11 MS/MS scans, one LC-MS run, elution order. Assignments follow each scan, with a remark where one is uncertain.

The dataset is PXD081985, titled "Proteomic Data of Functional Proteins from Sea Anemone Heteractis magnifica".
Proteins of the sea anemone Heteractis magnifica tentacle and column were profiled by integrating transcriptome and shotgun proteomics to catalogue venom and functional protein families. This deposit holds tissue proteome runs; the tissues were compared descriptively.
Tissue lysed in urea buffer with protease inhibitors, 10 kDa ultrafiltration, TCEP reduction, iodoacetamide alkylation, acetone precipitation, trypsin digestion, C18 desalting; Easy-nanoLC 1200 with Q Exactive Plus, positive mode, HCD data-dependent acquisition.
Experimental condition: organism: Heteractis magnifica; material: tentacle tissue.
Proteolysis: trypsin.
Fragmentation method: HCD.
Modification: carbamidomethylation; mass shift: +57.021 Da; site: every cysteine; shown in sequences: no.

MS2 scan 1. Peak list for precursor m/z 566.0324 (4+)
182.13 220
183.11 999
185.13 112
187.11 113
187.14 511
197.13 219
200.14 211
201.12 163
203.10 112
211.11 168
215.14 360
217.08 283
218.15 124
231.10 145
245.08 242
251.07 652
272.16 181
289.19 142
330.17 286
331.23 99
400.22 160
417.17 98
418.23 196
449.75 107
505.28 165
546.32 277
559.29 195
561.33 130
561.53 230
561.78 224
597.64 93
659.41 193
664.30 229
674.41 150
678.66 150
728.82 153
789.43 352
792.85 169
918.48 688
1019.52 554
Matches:
* Q[+0.9840]VDENPRQFTEEQLKEAAK	0.35
* QVDEN[+0.9840]PRQFTEEQLKEAAK	0.30
* QVDENPRQ[+0.9840]FTEEQLKEAAK	0.10
* QVDENPRQFTEEQ[+0.9840]LKEAAK	0.10
Observed mass: 2260.100 Da
Assigned peaks for the leading candidate: 218.15 y2; 289.19 y3; 418.23 y4; 546.32 y5; 659.41 y6; 200.14 y2-H2O; 272.16 y3-NH3; 400.22 y4-H2O; 449.75 y8-H2O^2; 211.11 b2-H2O; 664.30 b11-H2O^2; 728.82 b12-H2O^2; 792.85 b13-H2O^2; 201.12 a2; 561.53 prec-H2O^4; 561.78 prec-NH3^4

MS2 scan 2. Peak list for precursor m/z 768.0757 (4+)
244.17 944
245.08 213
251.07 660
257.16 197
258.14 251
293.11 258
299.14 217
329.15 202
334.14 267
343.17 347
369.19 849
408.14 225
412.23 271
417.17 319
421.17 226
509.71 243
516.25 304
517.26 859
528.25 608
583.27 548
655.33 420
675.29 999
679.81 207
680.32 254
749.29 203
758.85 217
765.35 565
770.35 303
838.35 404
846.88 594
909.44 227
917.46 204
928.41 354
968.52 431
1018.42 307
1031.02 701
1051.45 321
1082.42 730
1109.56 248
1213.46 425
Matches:
* RADQGM[+15.9949]YEDMYYGNPYRGDN[+0.9840]GWHQK picked at isotope +1	0.90
Observed mass: 3068.274 Da (M+1 peak); Order not fixed by the main ion series: R1-D3, Q4-G5, G13-N14, P15-D19, G21-W22, H23-K25
Assigned peaks: 412.23 y3; 655.33 y5; 770.35 y6; 679.81 y11^2; 765.35 y13^2; 846.88 y14^2; 928.41 y15^2; 1051.45 y17^2; 343.17 b3; 528.25 b5; 675.29 b6; 838.35 b7; 1082.42 b9; 1213.46 b10; 257.16 y2-H2O; 258.14 y2-NH3; 1018.42 b9-CH4SO; 245.08 ED internal; 293.11 YE internal; 408.14 YED internal; 680.32 y11^2+i

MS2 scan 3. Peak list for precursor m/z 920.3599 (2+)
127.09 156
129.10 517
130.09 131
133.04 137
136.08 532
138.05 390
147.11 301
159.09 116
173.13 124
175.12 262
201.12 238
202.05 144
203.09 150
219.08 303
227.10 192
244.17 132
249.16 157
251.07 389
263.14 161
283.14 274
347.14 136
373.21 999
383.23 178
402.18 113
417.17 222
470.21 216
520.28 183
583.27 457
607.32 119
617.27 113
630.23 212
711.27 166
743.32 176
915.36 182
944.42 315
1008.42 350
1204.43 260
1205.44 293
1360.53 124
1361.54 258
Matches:
* AM[+15.9949]AGMGVCEGDLCCYK picked at isotope +2	0.95
Observed mass: 1838.705 Da (M+2 peak); Order not fixed by the main ion series: A1-M2, A3-G4, G6-V7, C8-E9, G10-D11, C14-Y15
Assigned peaks: 147.11 y1; 470.21 y3; 630.23 y4; 743.32 y5; 915.36 y7; 1204.43 y9; 1360.53 y11; 219.08 b2; 347.14 b4; 129.10 y1-H2O; 130.09 y1-NH3; 133.04 immonium C(cam); 136.08 immonium Y; 1205.44 y9+i; 1361.54 y11+i

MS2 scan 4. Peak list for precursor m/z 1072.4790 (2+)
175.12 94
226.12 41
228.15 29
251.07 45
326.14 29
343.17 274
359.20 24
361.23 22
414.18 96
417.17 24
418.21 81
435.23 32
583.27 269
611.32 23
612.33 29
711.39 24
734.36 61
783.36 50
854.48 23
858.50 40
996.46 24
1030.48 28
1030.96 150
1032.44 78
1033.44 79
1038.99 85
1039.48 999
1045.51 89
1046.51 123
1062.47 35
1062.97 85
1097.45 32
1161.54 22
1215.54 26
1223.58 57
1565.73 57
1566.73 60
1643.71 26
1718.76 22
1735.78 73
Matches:
* RADQAM[+15.9949]YEDLYYGNPYR picked at isotope +3	0.80
Observed mass: 2142.943 Da (M+3 peak)
Assigned peaks: 175.12 y1; 435.23 y3; 1045.51 y8; 228.15 b2; 343.17 b3; 418.21 y3-NH3; 1032.44 b9-CH4SO; 1062.47 prec-NH3^2; 1033.44 b9-CH4SO+i; 1046.51 y8+i; 1062.97 prec-NH3^2+i

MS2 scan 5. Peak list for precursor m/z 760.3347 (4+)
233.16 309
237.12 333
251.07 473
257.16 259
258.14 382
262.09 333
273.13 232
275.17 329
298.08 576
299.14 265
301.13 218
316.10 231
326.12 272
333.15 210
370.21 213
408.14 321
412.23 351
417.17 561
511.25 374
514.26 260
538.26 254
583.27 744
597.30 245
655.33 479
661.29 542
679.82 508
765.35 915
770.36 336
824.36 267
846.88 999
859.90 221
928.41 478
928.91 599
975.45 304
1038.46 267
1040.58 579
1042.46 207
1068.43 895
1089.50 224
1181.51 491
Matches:
* KADQAM[+15.9949]YEDLYYGNPYRGDN[+0.9840]GWHQK picked at isotope +2	0.90
Observed mass: 3037.310 Da (M+2 peak); Order not fixed by the main ion series: K1-A5, G13-N14, P15-D19, G21-W22, Q24-K25
Assigned peaks: 275.17 y2; 412.23 y3; 655.33 y5; 770.36 y6; 679.82 y11^2; 765.35 y13^2; 846.88 y14^2; 928.41 y15^2; 1042.46 y17^2; 514.26 b5; 661.29 b6; 824.36 b7; 1068.43 b9; 1181.51 b10; 257.16 y2-H2O; 258.14 y2-NH3; 597.30 b6-CH4SO; 408.14 YED internal; 928.91 y15^2+i

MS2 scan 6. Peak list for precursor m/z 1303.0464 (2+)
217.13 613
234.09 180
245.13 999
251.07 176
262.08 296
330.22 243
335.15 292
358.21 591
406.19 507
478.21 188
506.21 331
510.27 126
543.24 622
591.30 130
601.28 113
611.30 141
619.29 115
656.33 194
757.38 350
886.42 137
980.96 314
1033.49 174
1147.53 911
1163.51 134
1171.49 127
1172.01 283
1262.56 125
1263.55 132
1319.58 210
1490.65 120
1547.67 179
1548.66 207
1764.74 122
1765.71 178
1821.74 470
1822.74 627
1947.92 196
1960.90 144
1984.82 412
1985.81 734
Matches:
* CTPFIYGGCGGNGN[+0.9840]NFETLHACR picked at isotope +2	0.90
Observed mass: 2604.078 Da (M+2 peak); Order not fixed by the main ion series: C1-T2, P3-F4, G8-C9, G11-N12, C22-R23
Assigned peaks: 335.15 y2; 406.19 y3; 543.24 y4; 656.33 y5; 757.38 y6; 886.42 y7; 1033.49 y8; 1147.53 y9; 1262.56 y10; 1319.58 y11; 1490.65 y13; 1547.67 y14; 1764.74 y16; 1821.74 y17; 1984.82 y18; 1171.49 y21^2; 262.08 b2; 506.21 b4; 619.29 b5; 601.28 b5-H2O; 234.09 a2; 478.21 a4; 591.30 a5; 217.13 PF-CO internal; 245.13 PF internal; 358.21 PFI internal; 1263.55 y10+i; 1822.74 y17+i

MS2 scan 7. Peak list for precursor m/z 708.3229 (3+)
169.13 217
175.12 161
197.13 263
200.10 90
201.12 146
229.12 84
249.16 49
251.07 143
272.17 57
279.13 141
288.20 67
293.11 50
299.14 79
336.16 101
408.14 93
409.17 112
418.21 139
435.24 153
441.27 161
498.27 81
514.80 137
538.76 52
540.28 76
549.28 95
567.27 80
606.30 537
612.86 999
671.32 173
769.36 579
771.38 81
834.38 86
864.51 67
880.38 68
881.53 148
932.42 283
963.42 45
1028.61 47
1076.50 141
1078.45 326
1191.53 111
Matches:
* [+26.0157]-KADQAMYEDLYYGNPYR	0.60
Observed mass: 2121.947 Da
Assigned peaks: 175.12 y1; 435.24 y3; 549.28 y4; 606.30 y5; 769.36 y6; 932.42 y7; 540.28 b5; 671.32 b6; 834.38 b7; 963.42 b8; 1078.45 b9; 1191.53 b10; 418.21 y3-NH3; 200.10 QA internal; 201.12 DL-CO internal; 229.12 DL internal; 293.11 YE internal; 408.14 YED internal

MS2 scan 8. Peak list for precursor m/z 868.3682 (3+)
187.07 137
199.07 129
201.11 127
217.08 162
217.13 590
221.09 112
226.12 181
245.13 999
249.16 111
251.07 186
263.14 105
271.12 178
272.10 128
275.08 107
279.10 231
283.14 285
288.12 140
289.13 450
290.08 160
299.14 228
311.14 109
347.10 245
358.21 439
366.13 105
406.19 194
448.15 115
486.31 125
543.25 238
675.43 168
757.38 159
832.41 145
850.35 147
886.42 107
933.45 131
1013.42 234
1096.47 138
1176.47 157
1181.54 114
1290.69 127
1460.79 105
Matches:
* CTPFIYGGCGGN[+0.9840]GNNFETLHACR	0.45
* CTPFIYGGCGGNGN[+0.9840]NFETLHACR	0.10
* CTPFIYGGCGGNGNN[+0.9840]FETLHACR	0.05
Observed mass: 2602.083 Da
Assigned peaks for the leading candidate: 406.19 y3; 543.25 y4; 757.38 y6; 886.42 y7

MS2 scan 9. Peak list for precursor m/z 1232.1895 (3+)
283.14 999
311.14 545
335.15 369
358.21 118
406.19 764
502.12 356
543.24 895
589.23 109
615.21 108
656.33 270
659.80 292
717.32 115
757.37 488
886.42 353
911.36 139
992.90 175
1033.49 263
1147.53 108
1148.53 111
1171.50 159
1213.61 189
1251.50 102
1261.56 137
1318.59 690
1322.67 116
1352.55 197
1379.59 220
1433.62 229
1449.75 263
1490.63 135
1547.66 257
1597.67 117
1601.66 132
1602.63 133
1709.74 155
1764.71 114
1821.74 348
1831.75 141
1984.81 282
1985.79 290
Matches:
* FYYDSETGKCTPFIYGGCGGN[+0.9840]GNNFETLHACR picked at isotope +1	0.90
Observed mass: 3693.547 Da (M+1 peak); Order not fixed by the main ion series: F1-Y2, Y3-D4, S5-C10, P12-I14, G17-C18, C31-R32
Assigned peaks: 335.15 y2; 406.19 y3; 543.24 y4; 656.33 y5; 757.37 y6; 886.42 y7; 1033.49 y8; 1147.53 y9; 1261.56 y10; 1318.59 y11; 659.80 y11^2; 1433.62 y12; 717.32 y12^2; 1490.63 y13; 1547.66 y14; 1764.71 y16; 1821.74 y17; 911.36 y17^2; 1984.81 y18; 992.90 y18^2; 1171.50 y21^2; 311.14 b2; 589.23 b4; 1251.50 b10; 1352.55 b11; 1709.74 b14; 1601.66 y29-H2O^2; 283.14 a2; 358.21 PFI internal; 1148.53 y9+i

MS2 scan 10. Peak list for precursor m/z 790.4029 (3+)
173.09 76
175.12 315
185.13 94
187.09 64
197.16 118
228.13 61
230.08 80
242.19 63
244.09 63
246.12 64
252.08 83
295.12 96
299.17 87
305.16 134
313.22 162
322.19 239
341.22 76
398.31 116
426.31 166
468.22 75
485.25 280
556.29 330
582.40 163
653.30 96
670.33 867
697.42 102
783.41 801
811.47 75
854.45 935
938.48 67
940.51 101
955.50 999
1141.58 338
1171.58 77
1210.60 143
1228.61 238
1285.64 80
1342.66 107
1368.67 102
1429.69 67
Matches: unassigned
Observed mass: 2368.187 Da

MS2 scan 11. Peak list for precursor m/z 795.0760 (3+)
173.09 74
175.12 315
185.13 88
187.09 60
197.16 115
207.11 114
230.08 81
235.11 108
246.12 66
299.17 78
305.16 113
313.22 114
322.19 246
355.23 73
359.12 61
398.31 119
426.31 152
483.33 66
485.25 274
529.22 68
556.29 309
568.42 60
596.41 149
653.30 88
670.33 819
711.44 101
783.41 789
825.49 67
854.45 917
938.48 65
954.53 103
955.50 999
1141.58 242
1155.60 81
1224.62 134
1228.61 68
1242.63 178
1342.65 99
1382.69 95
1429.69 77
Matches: unknown
Observed mass: 2382.206 Da